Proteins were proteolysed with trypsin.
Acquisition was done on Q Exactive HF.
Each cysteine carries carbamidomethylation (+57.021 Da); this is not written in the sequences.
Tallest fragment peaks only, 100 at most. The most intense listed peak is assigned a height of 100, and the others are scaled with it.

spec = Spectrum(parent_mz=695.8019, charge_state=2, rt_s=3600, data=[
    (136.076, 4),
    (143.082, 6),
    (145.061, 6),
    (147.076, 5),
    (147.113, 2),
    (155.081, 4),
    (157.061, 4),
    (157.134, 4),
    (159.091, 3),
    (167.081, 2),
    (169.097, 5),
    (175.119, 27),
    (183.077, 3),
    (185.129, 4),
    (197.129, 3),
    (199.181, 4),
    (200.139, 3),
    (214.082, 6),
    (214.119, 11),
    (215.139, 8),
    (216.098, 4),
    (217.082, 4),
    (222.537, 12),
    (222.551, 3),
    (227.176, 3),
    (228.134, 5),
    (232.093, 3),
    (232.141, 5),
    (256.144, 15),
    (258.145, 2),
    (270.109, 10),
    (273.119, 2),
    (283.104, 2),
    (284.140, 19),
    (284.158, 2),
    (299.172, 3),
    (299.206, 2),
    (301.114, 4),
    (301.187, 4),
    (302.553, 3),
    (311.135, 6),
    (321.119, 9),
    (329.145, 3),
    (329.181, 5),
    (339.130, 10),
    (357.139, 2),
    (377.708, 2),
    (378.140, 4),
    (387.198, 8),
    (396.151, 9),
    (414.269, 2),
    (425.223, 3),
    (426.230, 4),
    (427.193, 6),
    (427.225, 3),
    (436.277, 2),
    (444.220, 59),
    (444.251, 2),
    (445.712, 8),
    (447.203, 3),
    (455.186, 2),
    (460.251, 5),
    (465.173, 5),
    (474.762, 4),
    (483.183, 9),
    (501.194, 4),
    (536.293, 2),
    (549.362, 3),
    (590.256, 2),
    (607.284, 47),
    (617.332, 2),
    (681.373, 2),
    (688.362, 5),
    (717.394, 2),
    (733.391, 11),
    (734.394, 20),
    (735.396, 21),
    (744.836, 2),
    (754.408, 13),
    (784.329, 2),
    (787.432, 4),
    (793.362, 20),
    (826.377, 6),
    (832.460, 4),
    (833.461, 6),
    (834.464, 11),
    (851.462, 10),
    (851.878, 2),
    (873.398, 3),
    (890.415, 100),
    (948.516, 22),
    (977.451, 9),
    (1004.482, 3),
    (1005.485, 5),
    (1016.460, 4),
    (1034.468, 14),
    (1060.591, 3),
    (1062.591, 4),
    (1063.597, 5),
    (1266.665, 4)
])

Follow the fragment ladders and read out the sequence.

Precursor m/z 695.8019 at 2+ works out to 1389.589 Da neutral mass.

y ions in order from the C-terminus, measured from water plus a proton (19.018):
y1 175.119: +156.101 = R
y3 387.198: +212.079 = a mass that would fit D + P
y4 444.220: +57.022 = G
y5 607.284: +163.064 = Y
y6 793.362: +186.078 = W
y7 890.415: +97.053 = P
y8 977.451: +87.036 = S
y9 1034.468: +57.017 = G
What remains between the final y ion and the whole peptide (MH+)? 356.13 = an unassigned stretch

From the N-terminus, the b series, with one proton (1.007) as its origin:
b(n) 183.077: +182.070 = an unassigned stretch
b(n) 270.109: +87.032 = S
b(n) 357.139: +87.030 = S
b(n) 501.194: +144.055 = a mass that would fit G + S
b(n) 784.329: +283.135 = a mass that would fit P + W

Putting the steps together: <182.070>SSGSPWYG<212.079>R. This is not a full sequence.

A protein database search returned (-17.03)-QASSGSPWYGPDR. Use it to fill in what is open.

182.070: (-17.03)-QA, 182.069 by calculation
212.079: PD, 212.080 by calculation
Whole peptide: calculated 1389.595 Da, measured 1389.589.

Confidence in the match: secure
Peak labels: imm Y = 136.08; internal SG = 145.06; a_2 = 155.08; imm W = 159.09; y_1 = 175.12; b_2 = 183.08; internal SSG-H2O = 214.08; internal SSG = 232.09; internal PW-CO = 256.14; b_3 = 270.11; y_2-NH3 = 273.12; internal PW = 284.14; a_4 = 329.15; b_4-H2O = 339.13; b_4 = 357.14; y_3 = 387.20; b_5-H2O = 396.15; y_4-NH3 = 427.19; y_4 = 444.22; y_7++ = 445.71; internal PWY = 447.20; b_6-H2O = 483.18; b_6 = 501.19; y_5-NH3 = 590.26; y_5 = 607.28; b_8 = 784.33; y_6 = 793.36; y_7 = 890.42; y_8 = 977.45; y_9-H2O = 1016.46; y_9 = 1034.47